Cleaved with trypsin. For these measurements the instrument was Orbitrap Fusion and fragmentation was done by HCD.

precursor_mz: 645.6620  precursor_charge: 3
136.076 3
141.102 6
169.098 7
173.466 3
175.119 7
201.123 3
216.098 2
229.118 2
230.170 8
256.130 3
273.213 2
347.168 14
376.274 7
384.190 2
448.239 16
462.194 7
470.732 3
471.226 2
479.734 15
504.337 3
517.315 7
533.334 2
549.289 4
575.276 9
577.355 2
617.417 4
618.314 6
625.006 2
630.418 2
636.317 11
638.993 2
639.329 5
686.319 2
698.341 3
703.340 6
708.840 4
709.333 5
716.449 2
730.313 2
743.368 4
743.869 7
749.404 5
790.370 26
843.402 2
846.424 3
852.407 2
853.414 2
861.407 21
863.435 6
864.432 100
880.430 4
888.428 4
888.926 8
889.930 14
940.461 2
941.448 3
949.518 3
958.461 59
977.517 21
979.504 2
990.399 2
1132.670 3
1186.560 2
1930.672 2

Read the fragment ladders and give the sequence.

Precursor record: m/z 645.6620 | charge 3+ | neutral mass 1933.964 Da.

y series read C-terminus first; origin at water plus a proton (19.018):
y1 175.119: +156.101 = R
y3 347.168: +172.049 = tentatively D + G, order unknown
y4 462.194: +115.026 = D
y5 575.276: +113.082 = L/I
y6 703.340: +128.064 = Q
y7 790.370: +87.030 = S
y8 861.407: +71.037 = A
y9 958.461: +97.054 = P
y11 1186.560: +228.099 = tentatively D + L/I, or E + V, or M + P, or N + N, order unknown
The whole peptide (MH+) lies 748.41 above the last y ion, matching a gap that this step does not resolve

b series, read from the N-terminus, starting from a proton (1.007):
b? 448.239: +447.232 = tentatively A + M(+15.99), or M + S, after taking off the terminal +229.16, order unknown
b? 549.289: +101.050 = T
b? 636.317: +87.028 = S
b? 749.404: +113.087 = L/I
b? 864.432: +115.028 = D
b? 977.517: +113.085 = L/I

That gives [447.232]TSLDLPASQLD[172.049]R; these steps do not settle the rest. L = Leu or Ile.

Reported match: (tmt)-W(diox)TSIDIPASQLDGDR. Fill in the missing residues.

- (tmt)-W(diox): calculated 447.232, observed 447.232
- GD: calculated 172.048, observed 172.049
Calculated mass 1933.958 Da; observed 1933.964 Da.

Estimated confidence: fairly confident
Peak assignments:
y1	175.119
y3	347.168
y4	462.194
y5	575.276
y6	703.340
y7	790.370
y8	861.407
y9	958.461
y9++	479.734
y11	1186.560
b1	448.239
b2	549.289
b3	636.317
b4	749.404
b5	864.432
b6	977.517
y8-H2O	843.402
y9-H2O++	470.732
b3-H2O	618.314
b5-H2O	846.424
a6	949.518
internal PA-CO	141.102
internal PA	169.098
internal SI	201.123
internal SQ	216.098
internal ID	229.118
internal PAS	256.130
internal PASQ	384.190
intact tag	230.170